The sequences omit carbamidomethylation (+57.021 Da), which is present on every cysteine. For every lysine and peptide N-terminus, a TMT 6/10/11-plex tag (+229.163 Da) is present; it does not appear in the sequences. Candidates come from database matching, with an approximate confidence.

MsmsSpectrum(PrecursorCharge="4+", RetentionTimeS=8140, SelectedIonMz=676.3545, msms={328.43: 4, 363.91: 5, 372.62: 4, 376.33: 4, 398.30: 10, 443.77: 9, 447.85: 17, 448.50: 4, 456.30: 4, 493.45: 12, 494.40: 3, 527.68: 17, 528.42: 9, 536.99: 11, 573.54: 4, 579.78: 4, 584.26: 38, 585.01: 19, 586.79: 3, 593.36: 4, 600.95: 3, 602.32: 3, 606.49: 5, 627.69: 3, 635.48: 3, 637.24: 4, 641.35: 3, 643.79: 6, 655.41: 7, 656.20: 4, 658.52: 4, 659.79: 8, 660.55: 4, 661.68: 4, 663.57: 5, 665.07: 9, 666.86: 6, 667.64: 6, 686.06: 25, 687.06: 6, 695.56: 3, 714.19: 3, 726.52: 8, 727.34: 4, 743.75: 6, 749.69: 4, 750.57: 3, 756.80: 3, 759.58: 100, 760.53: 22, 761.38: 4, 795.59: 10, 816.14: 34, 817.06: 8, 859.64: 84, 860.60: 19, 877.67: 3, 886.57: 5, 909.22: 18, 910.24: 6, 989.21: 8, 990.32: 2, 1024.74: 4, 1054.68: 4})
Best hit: LIAQACVSIFPDSGHFNVDNIR
How sure: high, 99%
Close rivals: none close
Modifications: only the fixed ones
Molecular formula: C117[13C]4H189N32[15N]O35S
Error: +1.5 ppm
Backbone bonds with an ion: 8 of 21
Protein match: T-complex protein 1 subunit theta (CCT8, P50990)
Precursor neutral mass: 2701.389 Da
Stretches of unproven order: L1-I2, A3-Q4, P11-R22
Assigned peaks: 443.77 -> b6++, 456.30 -> b2, 493.45 -> b7++, 655.41 -> b4, 659.79 -> y17+++, 686.06 -> y12++, 726.52 -> b5, 727.34 -> b5 M+1, 759.58 -> y13++, 816.14 -> y14++, 859.64 -> y15++, 886.57 -> b6, 909.22 -> y16++, 989.21 -> y17++, 1024.74 -> y18++

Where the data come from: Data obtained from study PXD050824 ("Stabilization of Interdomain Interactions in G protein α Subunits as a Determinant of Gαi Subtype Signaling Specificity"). Species of origin: Homo sapiens. Protease used: trypsin. The spectra come from Orbitrap Fusion, and fragmentation was by CID. Fragment tolerance: 0.5 m/z.